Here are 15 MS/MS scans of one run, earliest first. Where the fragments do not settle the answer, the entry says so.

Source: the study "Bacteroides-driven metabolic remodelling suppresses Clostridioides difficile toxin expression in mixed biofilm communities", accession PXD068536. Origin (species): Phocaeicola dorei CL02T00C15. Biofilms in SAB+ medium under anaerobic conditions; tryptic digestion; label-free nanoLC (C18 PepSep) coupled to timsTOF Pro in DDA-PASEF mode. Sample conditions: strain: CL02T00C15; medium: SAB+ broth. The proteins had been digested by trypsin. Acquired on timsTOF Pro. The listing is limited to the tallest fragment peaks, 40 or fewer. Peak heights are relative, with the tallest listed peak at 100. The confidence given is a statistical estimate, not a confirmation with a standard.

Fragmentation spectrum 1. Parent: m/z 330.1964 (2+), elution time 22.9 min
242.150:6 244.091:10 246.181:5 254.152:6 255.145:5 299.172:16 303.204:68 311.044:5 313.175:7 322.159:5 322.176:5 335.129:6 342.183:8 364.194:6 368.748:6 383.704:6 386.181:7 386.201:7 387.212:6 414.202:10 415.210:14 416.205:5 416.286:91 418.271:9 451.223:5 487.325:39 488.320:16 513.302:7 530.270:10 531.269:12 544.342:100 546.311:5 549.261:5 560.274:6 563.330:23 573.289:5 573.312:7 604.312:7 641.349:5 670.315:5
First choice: NGALGVK selected as M+1 (55%) / N(deam)GALGVK (35%)
Deamidation and a 13C precursor both add about 1 Da.
Neutral mass: 658.378 Da (M+1 peak)
Fragment annotation (first sequence):
| m/z | ion |
|---|---|
| 242.15 | int. GAL |
| 246.18 | y2 |
| 299.17 | int. GALG |
| 303.20 | y3 |
| 416.29 | y4 |
| 487.33 | y5 |
| 544.34 | y6 |

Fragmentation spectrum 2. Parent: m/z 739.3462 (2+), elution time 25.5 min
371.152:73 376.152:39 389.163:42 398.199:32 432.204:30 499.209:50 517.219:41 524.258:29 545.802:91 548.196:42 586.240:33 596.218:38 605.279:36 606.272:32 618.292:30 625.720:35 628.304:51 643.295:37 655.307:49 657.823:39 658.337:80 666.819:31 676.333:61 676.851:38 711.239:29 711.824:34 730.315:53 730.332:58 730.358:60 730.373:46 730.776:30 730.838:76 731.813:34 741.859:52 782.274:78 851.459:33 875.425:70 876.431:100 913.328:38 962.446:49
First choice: ELNANSEITDKNE selected as M+1 (55%)
Neutral mass: 1476.678 Da (M+1 peak)
Fragment annotation:
| m/z | ion |
|---|---|
| 606.27 | y5 |
| 730.33 | precursor-NH3(2+) |

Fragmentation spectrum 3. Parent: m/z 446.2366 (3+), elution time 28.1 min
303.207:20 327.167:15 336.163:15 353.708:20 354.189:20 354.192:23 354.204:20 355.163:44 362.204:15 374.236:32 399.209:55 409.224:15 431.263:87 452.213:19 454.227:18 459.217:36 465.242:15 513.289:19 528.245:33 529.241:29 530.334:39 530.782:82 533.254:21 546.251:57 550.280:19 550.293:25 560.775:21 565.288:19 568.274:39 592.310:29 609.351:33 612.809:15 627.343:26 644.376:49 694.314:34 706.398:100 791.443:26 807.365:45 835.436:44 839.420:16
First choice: KN(deam)NTSFNVGAGVK (60%) / KNN(deam)TSFNVGAGVK (40%)
Localization is not certain.
Neutral mass: 1335.688 Da
Fragment annotation (first sequence):
| m/z | ion |
|---|---|
| 303.21 | y3 |
| 374.24 | y4 |
| 431.26 | y5 |
| 459.22 | b4 |
| 528.25 | b5-H2O |
| 530.33 | y6 |
| 546.25 | b5 |
| 627.34 | y7-NH3 |
| 644.38 | y7 |
| 791.44 | y8 |
| 807.37 | b7 |

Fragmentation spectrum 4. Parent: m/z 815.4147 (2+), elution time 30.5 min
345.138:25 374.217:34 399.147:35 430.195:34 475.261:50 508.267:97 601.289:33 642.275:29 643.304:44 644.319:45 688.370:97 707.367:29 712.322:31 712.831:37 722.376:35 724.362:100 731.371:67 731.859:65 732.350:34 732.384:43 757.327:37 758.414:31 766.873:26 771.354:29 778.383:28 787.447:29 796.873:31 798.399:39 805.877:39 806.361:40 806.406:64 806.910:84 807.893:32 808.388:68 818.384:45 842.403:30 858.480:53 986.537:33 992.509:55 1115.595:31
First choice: SQEAVQQAVNVTQAR selected as M+1 (85%)
Neutral mass: 1628.815 Da (M+1 peak)
Fragment annotation:
| m/z | ion |
|---|---|
| 345.14 | b3 |
| 374.22 | y3 |
| 399.15 | b4-NH3 |
| 475.26 | y4 |
| 643.30 | b6 |
| 688.37 | y6 |
| 707.37 | y13(2+) |
| 771.35 | b7 |
| 787.45 | y7 |
| 806.41 | precursor-NH3(2+) |
| 806.91 | precursor-NH3(2+)+i |
| 842.40 | b8 |
| 858.48 | y8 |
| 986.54 | y9 |

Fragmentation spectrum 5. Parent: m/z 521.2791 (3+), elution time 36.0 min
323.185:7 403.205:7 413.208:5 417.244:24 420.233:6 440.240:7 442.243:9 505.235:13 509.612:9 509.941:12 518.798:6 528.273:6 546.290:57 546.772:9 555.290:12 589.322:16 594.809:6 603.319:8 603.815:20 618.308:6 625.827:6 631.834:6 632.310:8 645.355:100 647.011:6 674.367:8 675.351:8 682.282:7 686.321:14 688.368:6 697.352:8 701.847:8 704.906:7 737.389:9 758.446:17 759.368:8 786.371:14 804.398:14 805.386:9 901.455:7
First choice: QKYPN(deam)ATIVEIER (75%) / Q(deam)KYPNATIVEIER (10%)
Localization is not certain.
Neutral mass: 1560.815 Da
Fragment annotation (first sequence):
| m/z | ion |
|---|---|
| 323.19 | y5(2+) |
| 403.21 | b3-NH3 |
| 417.24 | y3 |
| 420.23 | b3 |
| 528.27 | y4-H2O |
| 546.29 | y4 |
| 632.31 | b5 |
| 645.36 | y5 |
| 686.32 | b6-NH3 |
| 758.45 | y6 |
| 786.37 | b7-H2O |
| 804.40 | b7 |

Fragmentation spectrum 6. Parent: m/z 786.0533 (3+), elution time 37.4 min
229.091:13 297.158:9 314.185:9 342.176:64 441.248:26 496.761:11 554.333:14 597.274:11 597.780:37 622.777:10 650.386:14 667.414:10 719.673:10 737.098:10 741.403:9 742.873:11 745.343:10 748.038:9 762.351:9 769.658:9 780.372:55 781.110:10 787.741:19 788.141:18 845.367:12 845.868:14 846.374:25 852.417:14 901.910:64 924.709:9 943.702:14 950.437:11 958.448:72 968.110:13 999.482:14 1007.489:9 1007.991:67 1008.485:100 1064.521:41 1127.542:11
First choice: NNIVLLMGHGNPDENYNAN(deam)KK (35%) / NNIVLLMGHGNPDENYN(deam)ANKK (30%) / NNIVLLMGHGNPDEN(deam)YNANKK (20%)
Localization is not certain.
Neutral mass: 2355.138 Da
Fragment annotation (first sequence):
| m/z | ion |
|---|---|
| 229.09 | b2 |
| 314.19 | a3 |
| 342.18 | b3 |
| 441.25 | b4 |
| 496.76 | b9(2+) |
| 554.33 | b5 |
| 597.27 | y10(2+) |
| 650.39 | b6-NH3 |
| 667.41 | b6 |
| 748.04 | y20(3+) |
| 780.37 | precursor-NH3(3+) |
| 845.37 | y15(2+) |
| 845.87 | y15(2+)+i |
| 846.37 | y15(2+)+2i |
| 852.42 | y7 |
| 901.91 | y16(2+) |
| 958.45 | y17(2+) |
| 999.48 | y18-NH3(2+) |
| 1007.99 | y18(2+) |
| 1008.49 | y18(2+)+i |
| 1064.52 | y19(2+) |

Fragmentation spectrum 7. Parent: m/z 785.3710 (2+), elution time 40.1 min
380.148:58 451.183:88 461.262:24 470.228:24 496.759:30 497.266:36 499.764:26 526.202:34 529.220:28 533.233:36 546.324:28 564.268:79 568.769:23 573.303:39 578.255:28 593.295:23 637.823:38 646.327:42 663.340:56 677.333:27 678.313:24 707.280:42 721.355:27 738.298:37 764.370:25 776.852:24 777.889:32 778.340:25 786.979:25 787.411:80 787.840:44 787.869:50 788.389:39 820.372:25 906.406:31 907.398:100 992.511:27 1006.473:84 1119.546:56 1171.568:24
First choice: TDYALVSLEDSNN(deam)K (60%) / TDYALVSLEDSN(deam)NK (35%)
Localization is not certain.
Neutral mass: 1568.727 Da
Fragment annotation (first sequence):
| m/z | ion |
|---|---|
| 380.15 | b3 |
| 451.18 | b4 |
| 564.27 | b5 |
| 663.34 | b6 |
| 677.33 | y12(2+) |
| 707.28 | y6 |
| 776.85 | precursor-NH3(2+) |
| 820.37 | y7 |
| 907.40 | y8 |
| 992.51 | b9 |
| 1006.47 | y9 |
| 1119.55 | y10 |

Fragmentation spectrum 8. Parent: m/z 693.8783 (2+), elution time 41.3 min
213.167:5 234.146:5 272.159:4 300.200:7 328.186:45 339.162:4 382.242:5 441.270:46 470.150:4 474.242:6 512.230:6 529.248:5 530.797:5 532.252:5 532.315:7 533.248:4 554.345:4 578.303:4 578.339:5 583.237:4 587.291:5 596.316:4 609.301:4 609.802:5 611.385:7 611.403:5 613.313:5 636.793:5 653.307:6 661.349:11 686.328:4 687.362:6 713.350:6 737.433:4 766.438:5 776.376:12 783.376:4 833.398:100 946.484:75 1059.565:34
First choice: IIN(deam)VLGSDNKLAE (70%)
Neutral mass: 1385.742 Da
Fragment annotation:
| m/z | ion |
|---|---|
| 328.19 | int. IN(deam)V |
| 441.27 | b4 |
| 776.38 | y7 |
| 833.40 | y8 |
| 946.48 | y9 |

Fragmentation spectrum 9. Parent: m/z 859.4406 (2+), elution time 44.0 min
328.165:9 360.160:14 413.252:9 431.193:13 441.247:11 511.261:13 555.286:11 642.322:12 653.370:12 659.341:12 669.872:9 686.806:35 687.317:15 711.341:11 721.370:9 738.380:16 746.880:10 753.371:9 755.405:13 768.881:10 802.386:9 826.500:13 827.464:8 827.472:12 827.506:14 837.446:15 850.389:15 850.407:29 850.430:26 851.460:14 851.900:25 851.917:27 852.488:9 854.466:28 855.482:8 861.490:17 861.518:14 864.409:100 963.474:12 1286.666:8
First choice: VNNLNSLVPGTEFEGK (90%)
Error: -0.9 ppm; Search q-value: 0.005; Neutral mass: 1716.867 Da; Termini: one end was not made by the enzyme
Fragment annotation:
| m/z | ion |
|---|---|
| 328.17 | b3 |
| 413.25 | a4 |
| 441.25 | b4 |
| 555.29 | b5 |
| 642.32 | b6 |
| 738.38 | b7-NH3 |
| 755.41 | b7 |
| 837.45 | b8-NH3 |
| 850.43 | precursor-H2O(2+) |
| 854.47 | b8 |
| 864.41 | y8 |
| 963.47 | y9 |

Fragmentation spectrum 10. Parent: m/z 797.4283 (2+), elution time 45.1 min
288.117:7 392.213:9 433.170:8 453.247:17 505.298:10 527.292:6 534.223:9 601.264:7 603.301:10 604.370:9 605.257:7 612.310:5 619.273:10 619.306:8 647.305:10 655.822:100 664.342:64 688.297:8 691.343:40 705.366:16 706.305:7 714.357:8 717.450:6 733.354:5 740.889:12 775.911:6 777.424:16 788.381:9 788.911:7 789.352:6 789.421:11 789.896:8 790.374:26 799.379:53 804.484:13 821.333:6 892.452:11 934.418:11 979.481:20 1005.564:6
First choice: LAN(deam)GGYNVSIVLSASK (75%) / LANGGYN(deam)VSIVLSASK (10%)
Localization is not certain.
Neutral mass: 1592.842 Da
Fragment annotation (first sequence):
| m/z | ion |
|---|---|
| 392.21 | y4 |
| 505.30 | y5 |
| 604.37 | y6 |
| 705.37 | y14(2+) |
| 717.45 | y7 |
| 740.89 | y15(2+) |
| 788.91 | precursor-NH3(2+) |
| 790.37 | b8 |
| 804.48 | y8 |

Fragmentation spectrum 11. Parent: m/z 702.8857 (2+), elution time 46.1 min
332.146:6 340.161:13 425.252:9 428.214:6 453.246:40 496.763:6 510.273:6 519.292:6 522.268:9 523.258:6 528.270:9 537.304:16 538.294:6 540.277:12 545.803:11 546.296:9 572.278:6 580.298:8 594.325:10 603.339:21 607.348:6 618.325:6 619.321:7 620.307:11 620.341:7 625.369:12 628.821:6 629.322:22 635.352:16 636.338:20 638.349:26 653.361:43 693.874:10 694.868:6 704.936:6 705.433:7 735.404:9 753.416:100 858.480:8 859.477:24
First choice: TETLTPLVVDMGK selected as M+1 (45%)
Neutral mass: 1403.757 Da (M+1 peak)
Fragment annotation:
| m/z | ion |
|---|---|
| 332.15 | b3 |
| 528.27 | b5-H2O |
| 693.87 | precursor-NH3(2+) |
| 858.48 | y8 |
| 859.48 | y8+i |

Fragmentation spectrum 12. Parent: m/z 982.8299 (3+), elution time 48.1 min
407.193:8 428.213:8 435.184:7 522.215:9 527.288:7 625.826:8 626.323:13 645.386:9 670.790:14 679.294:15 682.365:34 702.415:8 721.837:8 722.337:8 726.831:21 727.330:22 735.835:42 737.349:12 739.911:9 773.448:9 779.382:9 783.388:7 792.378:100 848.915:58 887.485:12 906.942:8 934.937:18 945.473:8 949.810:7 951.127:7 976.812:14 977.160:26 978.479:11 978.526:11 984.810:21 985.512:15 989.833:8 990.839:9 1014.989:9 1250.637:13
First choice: N(deam)GYVSGTNHQNPSLIINGGTFAGGLNTIK selected as M+1 (65%)
Neutral mass: 2945.468 Da (M+1 peak)
Fragment annotation:
| m/z | ion |
|---|---|
| 407.19 | a4 |
| 435.18 | b4 |
| 522.22 | b5 |
| 645.39 | y6 |
| 670.79 | b13-NH3(2+) |
| 679.29 | b13(2+) |
| 702.42 | y7 |
| 726.83 | b14-H2O(2+) |
| 727.33 | b14-NH3(2+) |
| 735.84 | b14(2+) |
| 773.45 | y8 |
| 792.38 | b15(2+) |
| 848.92 | b16(2+) |
| 976.81 | precursor-NH3(3+) |

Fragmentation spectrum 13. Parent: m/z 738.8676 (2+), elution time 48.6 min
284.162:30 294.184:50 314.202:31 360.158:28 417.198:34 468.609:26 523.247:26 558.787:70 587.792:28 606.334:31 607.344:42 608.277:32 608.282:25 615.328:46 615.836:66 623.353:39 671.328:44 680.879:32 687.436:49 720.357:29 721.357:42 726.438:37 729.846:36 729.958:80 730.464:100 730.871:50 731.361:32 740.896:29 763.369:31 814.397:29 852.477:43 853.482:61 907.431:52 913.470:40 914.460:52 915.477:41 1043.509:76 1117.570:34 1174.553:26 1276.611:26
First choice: MDLPLDADGYIPR selected as M+1 (55%)
Neutral mass: 1475.721 Da (M+1 peak)
Fragment annotation:
| m/z | ion |
|---|---|
| 360.16 | b3 |
| 558.79 | y10(2+) |
| 606.33 | y11-H2O(2+) |
| 615.33 | y11(2+) |
| 720.36 | y6 |
| 721.36 | y6+i |
| 729.85 | precursor-NH3(2+) |

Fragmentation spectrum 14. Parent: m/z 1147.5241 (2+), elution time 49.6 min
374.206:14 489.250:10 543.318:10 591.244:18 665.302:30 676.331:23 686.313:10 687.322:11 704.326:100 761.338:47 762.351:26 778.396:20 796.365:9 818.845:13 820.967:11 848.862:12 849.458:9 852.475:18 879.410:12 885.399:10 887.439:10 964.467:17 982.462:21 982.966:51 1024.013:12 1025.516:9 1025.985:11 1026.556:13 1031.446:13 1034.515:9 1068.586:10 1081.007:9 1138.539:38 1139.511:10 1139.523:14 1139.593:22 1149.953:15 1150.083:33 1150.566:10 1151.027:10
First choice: DGASPYIGPN(deam)GNWWINTSDTK (65%) / DGASPYIGPNGN(deam)WWINTSDTK (20%)
Localization is not certain.
Neutral mass: 2293.034 Da
Fragment annotation (first sequence):
| m/z | ion |
|---|---|
| 374.21 | int. PYI |
| 591.24 | b6 |
| 665.30 | y6 |
| 676.33 | a7 |
| 686.31 | b7-H2O |
| 704.33 | b7 |
| 761.34 | b8 |
| 778.40 | y7 |
| 964.47 | y8 |
| 982.46 | y17(2+) |
| 1025.99 | y18(2+) |
| 1081.01 | y20-H2O(2+) |
| 1150.57 | y9 |

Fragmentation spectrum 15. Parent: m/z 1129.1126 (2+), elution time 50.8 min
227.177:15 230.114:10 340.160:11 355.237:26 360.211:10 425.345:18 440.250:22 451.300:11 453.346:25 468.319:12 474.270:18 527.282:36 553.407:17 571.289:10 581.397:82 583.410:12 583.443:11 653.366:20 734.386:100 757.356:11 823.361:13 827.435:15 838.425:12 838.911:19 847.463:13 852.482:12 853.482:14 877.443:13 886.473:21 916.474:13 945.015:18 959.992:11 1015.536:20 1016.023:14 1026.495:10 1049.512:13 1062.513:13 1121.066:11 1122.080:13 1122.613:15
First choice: LILLQPATATDNSAIPYAIDR selected as M+1 (20%) / LILLQPATATDN(deam)SAIPYAIDR (20%)
Deamidation and a 13C precursor both add about 1 Da.
Neutral mass: 2256.211 Da (M+1 peak)
Fragment annotation (first sequence):
| m/z | ion |
|---|---|
| 227.18 | b2 |
| 355.24 | int. LLQ |
| 453.35 | b4 |
| 468.32 | int. ILLQ |
| 474.27 | y4 |
| 734.39 | y6 |
| 838.43 | y16(2+) |
| 847.46 | y7 |
| 1015.54 | y19(2+) |